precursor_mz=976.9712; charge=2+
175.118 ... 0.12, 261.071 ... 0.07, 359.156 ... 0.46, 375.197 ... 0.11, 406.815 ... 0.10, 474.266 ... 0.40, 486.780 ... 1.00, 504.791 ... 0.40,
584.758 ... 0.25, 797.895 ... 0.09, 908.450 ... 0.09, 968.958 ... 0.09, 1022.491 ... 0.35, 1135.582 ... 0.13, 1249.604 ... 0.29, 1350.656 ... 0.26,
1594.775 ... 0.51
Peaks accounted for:
- y1, 175.118
- y3, 375.197
- y4, 474.266
- y8, 908.450
- y9, 1022.491
- y10, 1135.582
- y11, 1249.604
- y12, 1350.656
- y14, 1594.775
- y14^2, 797.895
- b3, 359.156
Top hit: KDDPFTNLNTAFDVAER
Probability: 99%
Modifications: none | Theoretical neutral mass: 1951.9276 Da | Matched intensity: 60% | Bonds covered: 9 of 16 | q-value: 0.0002 | Precursor neutral mass: 1951.928 Da

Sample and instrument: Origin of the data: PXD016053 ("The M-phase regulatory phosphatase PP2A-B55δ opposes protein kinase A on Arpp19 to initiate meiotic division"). This sample is of Xenopus laevis origin. The peptides result from digestion with trypsin. Instrument for these spectra: Q Exactive Plus.